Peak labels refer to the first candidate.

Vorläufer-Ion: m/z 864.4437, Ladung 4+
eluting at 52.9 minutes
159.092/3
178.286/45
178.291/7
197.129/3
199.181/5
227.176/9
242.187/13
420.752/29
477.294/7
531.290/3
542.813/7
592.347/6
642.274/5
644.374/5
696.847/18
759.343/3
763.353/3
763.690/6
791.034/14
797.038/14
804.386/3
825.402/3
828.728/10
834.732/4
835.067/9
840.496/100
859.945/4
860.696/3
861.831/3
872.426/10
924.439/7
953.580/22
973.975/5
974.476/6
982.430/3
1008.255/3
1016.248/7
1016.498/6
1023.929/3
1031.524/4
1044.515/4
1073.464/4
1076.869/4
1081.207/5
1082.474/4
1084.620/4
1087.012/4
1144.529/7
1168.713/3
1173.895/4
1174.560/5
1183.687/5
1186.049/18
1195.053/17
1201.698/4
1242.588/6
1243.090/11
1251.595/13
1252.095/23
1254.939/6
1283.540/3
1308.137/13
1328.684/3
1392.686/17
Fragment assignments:
m/z 197.129: int. PV
m/z 199.181: a_2+
m/z 227.176: b_2+
m/z 420.752: y_7++
m/z 477.294: y_8++
m/z 531.290: y_4+
m/z 644.374: y_5+
m/z 763.353: b_22+++
m/z 763.690: b_22+++ 13C
m/z 797.038: b_23+++
m/z 834.732: b_24+++
m/z 835.067: b_24+++ 13C
m/z 840.496: y_7+
m/z 859.945: precursor-H2O++++
m/z 872.426: b_25+++
m/z 953.580: y_8+
m/z 1076.869: y_30+++
m/z 1087.012: b_21++
m/z 1144.529: b_22++
m/z 1186.049: b_23-H2O++
m/z 1195.053: b_23++
m/z 1242.588: b_24-H2O++
m/z 1243.090: b_24-NH3++
m/z 1251.595: b_24++
m/z 1252.095: b_24++ 13C
m/z 1308.137: b_25++
Interpretation: ILVC(cam)GLNPHAGEGGHMGTEEIDTIIPVLNELR
Est. probability: 90%
Other candidates: none close
Modified residues: carbamidomethylation on C4
Elemental formula: C149H244N42O48S2
Calculated monoisotopic mass: 3453.7385 Da
Error: +2.1 ppm
Bond coverage: 8 of 31
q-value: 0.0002
Protein: 4-hydroxythreonine-4-phosphate dehydrogenase (pdxA, P19624)
Location: 203-234
Taxon: Escherichia coli
Stretches of unproven order: V3-I21, P26-V27, N29-R32

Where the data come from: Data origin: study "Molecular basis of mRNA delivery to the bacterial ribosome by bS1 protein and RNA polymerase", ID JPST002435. Sample: Escherichia coli. Sample details: fraction: peptide SEC fraction 6. Cleaved with trypsin. Instrument used: Orbitrap Fusion Lumos. Fragmentation used: HCD.